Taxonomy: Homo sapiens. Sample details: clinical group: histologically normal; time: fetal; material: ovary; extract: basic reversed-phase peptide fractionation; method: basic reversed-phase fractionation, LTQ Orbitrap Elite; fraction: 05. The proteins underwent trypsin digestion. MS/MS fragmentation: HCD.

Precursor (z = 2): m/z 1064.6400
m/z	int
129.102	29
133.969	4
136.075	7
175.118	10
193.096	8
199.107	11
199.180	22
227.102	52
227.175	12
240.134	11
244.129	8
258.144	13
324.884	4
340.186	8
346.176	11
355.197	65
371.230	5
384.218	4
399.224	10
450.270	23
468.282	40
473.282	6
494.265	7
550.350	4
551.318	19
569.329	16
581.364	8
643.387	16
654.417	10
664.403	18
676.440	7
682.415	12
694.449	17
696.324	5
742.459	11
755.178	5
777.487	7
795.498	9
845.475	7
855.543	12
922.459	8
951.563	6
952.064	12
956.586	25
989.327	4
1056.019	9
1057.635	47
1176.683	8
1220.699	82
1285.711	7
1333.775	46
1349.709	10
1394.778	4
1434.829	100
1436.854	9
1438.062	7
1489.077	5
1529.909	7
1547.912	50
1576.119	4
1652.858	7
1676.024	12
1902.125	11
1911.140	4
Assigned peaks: 175.12 (y1+), 473.28 (y4+), 643.39 (y6+), 742.46 (y7+), 855.54 (y8+), 956.59 (y9+), 1057.64 (y10+), 1220.70 (y11+), 1333.78 (y12+), 1434.83 (y13+), 1547.91 (y14+), 951.56 (y17++), 227.18 (b2+), 581.36 (b5+), 694.45 (b6+), 795.50 (b7+), 1529.91 (y14-H2O+), 676.44 (b6-H2O+), 777.49 (b7-H2O+), 199.18 (a2+), 199.11 (internal PE-CO), 227.10 (internal PE), 240.13 (internal EK-H2O), 258.14 (internal EK), 340.19 (internal LPE), 355.20 (internal PEK), 371.23 (internal EKL), 468.28 (internal LPEK), 569.33 (internal PEKLT), 682.42 (internal PEKLTI), 136.08 (Imm-Y), 952.06 (y17++ M+1)
Call: LLPEKLTIYTTLVGLLNAR - almost certain
Explained intensity: 72%; Cleavages seen: 12 of 18; Source protein: Nuclear cap-binding protein subunit 1 (NCBP1, Q09161); Organism: Homo sapiens; Stretches of unproven order: P3-K5, G14-L15, L16-A18